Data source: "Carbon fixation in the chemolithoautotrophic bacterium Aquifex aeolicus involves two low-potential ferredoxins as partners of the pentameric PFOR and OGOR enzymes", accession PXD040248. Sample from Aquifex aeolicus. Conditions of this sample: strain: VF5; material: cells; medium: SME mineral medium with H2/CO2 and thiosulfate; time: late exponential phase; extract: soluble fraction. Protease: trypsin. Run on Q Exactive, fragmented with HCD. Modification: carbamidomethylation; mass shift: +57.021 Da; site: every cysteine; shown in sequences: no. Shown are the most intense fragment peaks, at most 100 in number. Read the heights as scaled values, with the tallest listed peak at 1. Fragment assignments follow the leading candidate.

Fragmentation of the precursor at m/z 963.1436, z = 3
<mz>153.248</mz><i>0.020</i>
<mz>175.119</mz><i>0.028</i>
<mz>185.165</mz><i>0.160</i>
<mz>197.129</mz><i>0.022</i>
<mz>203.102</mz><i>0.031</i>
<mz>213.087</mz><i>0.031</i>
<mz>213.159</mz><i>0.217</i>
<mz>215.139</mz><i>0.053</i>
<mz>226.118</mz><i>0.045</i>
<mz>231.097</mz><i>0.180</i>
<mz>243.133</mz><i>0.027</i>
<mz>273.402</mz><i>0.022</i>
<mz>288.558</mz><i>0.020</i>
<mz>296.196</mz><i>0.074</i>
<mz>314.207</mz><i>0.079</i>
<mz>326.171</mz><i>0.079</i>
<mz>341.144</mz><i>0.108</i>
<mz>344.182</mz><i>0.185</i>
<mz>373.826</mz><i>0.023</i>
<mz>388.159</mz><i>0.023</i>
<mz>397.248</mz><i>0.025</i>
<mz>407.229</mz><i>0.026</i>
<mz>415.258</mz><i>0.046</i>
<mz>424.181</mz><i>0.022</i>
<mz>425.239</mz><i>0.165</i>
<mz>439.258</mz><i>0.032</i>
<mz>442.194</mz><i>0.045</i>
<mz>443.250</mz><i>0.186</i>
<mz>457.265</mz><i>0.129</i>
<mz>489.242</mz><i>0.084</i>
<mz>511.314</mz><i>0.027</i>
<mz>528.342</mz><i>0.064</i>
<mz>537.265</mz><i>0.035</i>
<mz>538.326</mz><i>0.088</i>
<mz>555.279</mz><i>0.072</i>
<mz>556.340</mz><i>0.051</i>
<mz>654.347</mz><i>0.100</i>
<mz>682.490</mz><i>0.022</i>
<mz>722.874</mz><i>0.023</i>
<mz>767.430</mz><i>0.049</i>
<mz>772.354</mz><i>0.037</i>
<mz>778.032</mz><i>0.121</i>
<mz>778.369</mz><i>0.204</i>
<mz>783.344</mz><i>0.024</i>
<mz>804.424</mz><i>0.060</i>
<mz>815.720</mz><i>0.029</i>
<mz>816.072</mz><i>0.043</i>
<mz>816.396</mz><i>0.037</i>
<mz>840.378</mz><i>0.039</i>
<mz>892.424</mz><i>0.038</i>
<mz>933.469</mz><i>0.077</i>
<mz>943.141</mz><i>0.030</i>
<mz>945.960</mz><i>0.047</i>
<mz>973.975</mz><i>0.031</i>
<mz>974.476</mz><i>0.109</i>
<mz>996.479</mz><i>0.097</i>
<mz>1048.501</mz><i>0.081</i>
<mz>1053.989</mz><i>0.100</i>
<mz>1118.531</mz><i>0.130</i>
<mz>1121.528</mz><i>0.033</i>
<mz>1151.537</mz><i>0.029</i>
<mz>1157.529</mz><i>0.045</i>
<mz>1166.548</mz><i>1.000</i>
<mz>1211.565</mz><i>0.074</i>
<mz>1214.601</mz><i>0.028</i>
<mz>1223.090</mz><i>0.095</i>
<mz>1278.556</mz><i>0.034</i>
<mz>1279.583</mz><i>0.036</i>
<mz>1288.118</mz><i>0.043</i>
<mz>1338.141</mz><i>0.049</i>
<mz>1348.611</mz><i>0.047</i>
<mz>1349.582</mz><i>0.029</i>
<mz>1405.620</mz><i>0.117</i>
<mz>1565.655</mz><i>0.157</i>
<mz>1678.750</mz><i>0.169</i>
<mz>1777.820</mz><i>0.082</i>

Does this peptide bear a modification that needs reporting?
No, there is none to report.

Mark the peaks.
mz,ion
175.119,y1
489.242,y4
804.424,y7
933.469,y8
1048.501,y9
1211.565,y10
1348.611,y11
1405.620,y12
1565.655,y13
783.344,y13²⁺
1678.750,y14
1777.820,y15
945.960,y16²⁺
996.479,y17²⁺
1053.989,y18²⁺
1166.548,y20²⁺
1223.090,y21²⁺
1338.141,y23²⁺
892.424,y23³⁺
213.159,b2
314.207,b3
443.250,b4
556.340,b5
1157.529,y20-H2O²⁺
296.196,b3-H2O
425.239,b4-H2O
538.326,b5-H2O
185.165,a2
415.258,a4
528.342,a5
197.129,int(LT-H2O)
203.102,int(TT)
213.087,int(TE-H2O)
215.139,int(LT)
226.118,int(PQ)
231.097,int(TE)
243.133,int(EL)
326.171,int(LTE-H2O)
341.144,int(PQD)
344.182,int(LTE)
442.194,int(PQDT)
457.265,int(LTEL)
555.279,int(PQDTL)
654.347,int(PQDTLV)

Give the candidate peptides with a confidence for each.
VLTELPQDTLVICGHYDETTIGQER
Chance of being right: 0.99